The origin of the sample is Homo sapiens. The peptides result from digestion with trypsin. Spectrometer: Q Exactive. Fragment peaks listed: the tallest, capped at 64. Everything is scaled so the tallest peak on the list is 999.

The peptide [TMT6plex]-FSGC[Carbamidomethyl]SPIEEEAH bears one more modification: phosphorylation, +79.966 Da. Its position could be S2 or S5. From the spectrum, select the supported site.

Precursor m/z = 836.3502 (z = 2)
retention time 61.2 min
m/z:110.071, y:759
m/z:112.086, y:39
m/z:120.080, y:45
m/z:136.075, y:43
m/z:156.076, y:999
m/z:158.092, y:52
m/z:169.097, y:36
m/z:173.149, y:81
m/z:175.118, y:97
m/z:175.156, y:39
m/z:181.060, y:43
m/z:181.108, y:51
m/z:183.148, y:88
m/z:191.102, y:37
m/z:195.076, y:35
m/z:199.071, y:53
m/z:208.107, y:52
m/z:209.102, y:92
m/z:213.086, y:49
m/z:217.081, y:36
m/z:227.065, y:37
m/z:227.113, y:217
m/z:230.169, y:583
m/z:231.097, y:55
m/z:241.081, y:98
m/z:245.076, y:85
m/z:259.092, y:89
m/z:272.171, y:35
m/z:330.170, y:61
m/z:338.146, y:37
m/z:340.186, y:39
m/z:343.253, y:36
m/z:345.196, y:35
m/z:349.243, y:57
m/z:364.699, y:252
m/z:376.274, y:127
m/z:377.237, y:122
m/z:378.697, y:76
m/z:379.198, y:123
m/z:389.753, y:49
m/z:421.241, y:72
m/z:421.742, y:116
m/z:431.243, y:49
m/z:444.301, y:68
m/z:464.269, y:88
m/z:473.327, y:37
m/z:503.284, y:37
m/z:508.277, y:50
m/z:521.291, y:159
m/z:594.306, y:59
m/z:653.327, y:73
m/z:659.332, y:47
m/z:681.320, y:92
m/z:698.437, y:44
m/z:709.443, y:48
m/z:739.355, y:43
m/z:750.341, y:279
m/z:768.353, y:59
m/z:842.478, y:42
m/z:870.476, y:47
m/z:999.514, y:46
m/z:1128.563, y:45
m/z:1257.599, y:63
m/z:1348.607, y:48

The modified residue is S5: [TMT6plex]-FSGC[Carbamidomethyl]S[Phospho]PIEEEAH. b_2 at 464.269, b_3 at 521.291 and b_4 at 681.320 can be explained by S5 but not by S2.

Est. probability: 99%
Peak assignments: 156.076: y_1, 227.113: y_2, 377.237: b_1, 464.269: b_2, 521.291: b_3, 681.320: b_4, 209.102: y_2-H2O, 338.146: y_3-H2O, 503.284: b_3-H2O, 750.341: b_5-H3PO4, 349.243: a_1, 653.327: a_4, 231.097: int(EE-CO), 241.081: int(EE-H2O), 259.092: int(EE), 340.186: int(PIE), 110.071: Imm-H, 120.080: Imm-F, 230.169: tag ion